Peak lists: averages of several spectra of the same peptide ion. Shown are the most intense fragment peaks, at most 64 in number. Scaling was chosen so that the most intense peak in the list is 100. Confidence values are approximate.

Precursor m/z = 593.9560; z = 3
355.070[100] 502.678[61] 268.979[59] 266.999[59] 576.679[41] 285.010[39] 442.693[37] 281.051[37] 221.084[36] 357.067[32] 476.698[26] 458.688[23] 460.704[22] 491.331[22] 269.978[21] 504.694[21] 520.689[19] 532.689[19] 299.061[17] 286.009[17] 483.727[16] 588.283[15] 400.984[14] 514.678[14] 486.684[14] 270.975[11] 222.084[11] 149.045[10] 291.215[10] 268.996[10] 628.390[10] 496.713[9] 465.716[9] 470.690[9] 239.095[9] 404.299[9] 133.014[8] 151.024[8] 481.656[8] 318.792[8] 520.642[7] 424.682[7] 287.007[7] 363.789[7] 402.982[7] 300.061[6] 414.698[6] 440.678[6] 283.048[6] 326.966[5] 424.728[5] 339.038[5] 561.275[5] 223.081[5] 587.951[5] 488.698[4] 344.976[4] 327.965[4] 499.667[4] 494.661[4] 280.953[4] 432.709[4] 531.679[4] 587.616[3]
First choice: [iTRAQ4plex]-SNTNTC[Carbamidomethyl]SNEHSLK[iTRAQ4plex] (0.90)
Modified residues: an iTRAQ 4-plex tag on the N-terminus, carbamidomethylation on C6 and an iTRAQ 4-plex tag on K13
Cleavages seen: 5 of 12
Residues whose order the peaks leave open: S1-N4, T5-E9
Peak annotations: y1 291.215, y2 404.299, y3 491.331, b4 561.275, prec-H2O^3 587.951, prec-NH3^3 588.283, y4 628.390

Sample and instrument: Taxonomy: Plasmodium falciparum. Fragmentation method: HCD.